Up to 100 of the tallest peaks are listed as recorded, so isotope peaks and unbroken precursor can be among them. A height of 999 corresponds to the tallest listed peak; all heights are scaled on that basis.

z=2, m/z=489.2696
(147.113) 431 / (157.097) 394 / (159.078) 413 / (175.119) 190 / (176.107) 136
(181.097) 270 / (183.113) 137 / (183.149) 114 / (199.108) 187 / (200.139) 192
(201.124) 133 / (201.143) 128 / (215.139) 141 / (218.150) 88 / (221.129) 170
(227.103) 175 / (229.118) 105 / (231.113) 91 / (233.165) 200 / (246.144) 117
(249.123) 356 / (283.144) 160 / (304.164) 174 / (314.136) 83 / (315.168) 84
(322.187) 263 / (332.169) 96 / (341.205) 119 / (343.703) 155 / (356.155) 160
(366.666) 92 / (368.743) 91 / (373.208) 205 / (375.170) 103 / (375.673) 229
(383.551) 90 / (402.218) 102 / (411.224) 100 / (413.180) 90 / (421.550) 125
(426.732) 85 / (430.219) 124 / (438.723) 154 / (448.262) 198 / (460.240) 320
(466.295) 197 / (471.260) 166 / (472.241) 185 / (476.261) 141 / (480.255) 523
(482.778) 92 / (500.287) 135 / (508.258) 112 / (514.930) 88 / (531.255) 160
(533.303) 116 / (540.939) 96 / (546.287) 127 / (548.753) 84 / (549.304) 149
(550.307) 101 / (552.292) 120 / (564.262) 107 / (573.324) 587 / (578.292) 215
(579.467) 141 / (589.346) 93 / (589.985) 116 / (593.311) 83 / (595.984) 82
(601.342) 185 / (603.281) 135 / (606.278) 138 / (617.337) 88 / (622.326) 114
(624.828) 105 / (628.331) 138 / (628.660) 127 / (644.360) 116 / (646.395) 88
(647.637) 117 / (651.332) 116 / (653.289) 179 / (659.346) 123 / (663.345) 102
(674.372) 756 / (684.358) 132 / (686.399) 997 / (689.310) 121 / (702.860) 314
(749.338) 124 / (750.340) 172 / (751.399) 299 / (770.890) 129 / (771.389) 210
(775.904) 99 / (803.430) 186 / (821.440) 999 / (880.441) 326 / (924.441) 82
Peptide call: GVFTISPEK
Probability: 0.99
Elemental formula: C45H72N10O14
Monoisotopic mass: 976.5229 Da
Matched intensity: 24%
Cleavages seen: 6 of 8
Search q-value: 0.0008
Protein: Myosin G (TGME49_314780, A0A125YV37)
Protein positions: 1987-1995
Order taken from the database: G1-V2, P7-E8
Labelled peaks: 821.440 y7, 674.372 y6, 573.324 y5, 147.113 y1, 157.097 b2, 460.240 y4, 373.208 y3, 803.430 y7-H2O, 304.164 b3, 500.287 b5-H2O, 402.218 y7-H2O(2+), 411.224 y7(2+), 314.136 internal SPE

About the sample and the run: Sampled organism(s): Toxoplasma gondii ME49. The sample: extract: streptavidin enrichment of biotinylated proteins, in-gel tryptic digest. Proteins were proteolysed with trypsin.